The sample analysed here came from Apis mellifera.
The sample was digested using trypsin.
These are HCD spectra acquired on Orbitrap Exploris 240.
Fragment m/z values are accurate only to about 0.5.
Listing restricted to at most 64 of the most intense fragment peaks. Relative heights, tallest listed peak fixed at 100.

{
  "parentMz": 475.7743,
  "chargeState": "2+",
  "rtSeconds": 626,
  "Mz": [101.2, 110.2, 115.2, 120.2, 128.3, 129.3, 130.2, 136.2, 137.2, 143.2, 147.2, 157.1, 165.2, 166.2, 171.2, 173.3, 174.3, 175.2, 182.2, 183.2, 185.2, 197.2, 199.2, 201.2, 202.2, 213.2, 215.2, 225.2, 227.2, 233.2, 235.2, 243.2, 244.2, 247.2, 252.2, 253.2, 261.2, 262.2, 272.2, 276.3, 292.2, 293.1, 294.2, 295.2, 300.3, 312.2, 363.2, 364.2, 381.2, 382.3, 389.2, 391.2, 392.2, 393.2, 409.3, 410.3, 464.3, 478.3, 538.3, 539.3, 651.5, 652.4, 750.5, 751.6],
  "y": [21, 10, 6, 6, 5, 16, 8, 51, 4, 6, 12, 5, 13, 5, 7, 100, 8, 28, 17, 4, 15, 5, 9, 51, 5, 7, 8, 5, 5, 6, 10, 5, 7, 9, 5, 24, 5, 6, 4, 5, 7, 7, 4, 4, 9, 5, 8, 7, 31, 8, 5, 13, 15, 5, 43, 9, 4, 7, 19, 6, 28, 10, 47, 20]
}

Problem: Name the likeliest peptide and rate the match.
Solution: TVVIEPHR
Confidence: confident, 99%

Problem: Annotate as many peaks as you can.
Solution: y1 +R 175.2; y2 +H 312.2; y3 +P 409.3; y4 +E 538.3; y5 +I 651.5; y6 +V 750.5; b2 +TV 201.2; b3 +V 300.3; y1-H2O 157.1; y2-NH3 295.2; y3-H2O 391.2; y3-NH3 392.2; a2 173.3; a3 272.2; Imm-H 110.2; y3-NH3 M+1 393.2; y3 M+1 410.3; y4 M+1 539.3; y5 M+1 652.4; y6 M+1 751.6

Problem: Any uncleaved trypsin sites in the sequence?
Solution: There are none.

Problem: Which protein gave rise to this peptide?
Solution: rRNA 2'-O-methyltransferase fibrillarin (551992, A0A7M7TFY8), residues 73 to 80.

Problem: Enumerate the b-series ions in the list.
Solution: b2 and b3.

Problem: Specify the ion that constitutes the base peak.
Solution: m/z 173.3 is a2: the first 2 residues (TV), charge 1+, minus CO.